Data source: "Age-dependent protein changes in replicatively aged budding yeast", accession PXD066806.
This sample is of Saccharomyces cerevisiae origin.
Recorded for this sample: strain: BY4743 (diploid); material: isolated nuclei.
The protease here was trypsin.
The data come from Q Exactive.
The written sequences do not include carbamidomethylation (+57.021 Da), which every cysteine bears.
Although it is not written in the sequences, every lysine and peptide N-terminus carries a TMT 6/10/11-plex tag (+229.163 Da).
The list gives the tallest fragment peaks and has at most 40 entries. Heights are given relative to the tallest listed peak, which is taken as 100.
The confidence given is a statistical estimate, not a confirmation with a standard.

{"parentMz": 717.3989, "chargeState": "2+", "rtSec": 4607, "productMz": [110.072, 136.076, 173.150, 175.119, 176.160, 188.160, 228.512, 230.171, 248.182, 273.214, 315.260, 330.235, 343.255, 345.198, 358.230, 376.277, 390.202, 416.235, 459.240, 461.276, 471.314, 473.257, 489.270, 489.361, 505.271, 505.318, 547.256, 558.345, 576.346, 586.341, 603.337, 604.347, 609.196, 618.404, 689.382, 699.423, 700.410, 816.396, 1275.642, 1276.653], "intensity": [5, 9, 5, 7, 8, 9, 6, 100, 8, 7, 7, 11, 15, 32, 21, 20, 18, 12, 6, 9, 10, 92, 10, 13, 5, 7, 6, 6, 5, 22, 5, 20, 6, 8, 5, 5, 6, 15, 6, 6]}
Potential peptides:
1) DNLEDIEK [high, 99%]
PTMs: only the fixed ones; Calculated monoisotopic mass: 1432.7815 Da; Error: +1.2 ppm; Intensity explained: 33%; Backbone bonds with an ion: 5 of 7; Precursor neutral mass: 1432.783 Da
What each peak is: intact tag at 230.17; b1 at 345.20; y1 at 376.28; b2 at 459.24; y2 at 505.32; y3 at 618.40; b5 at 816.40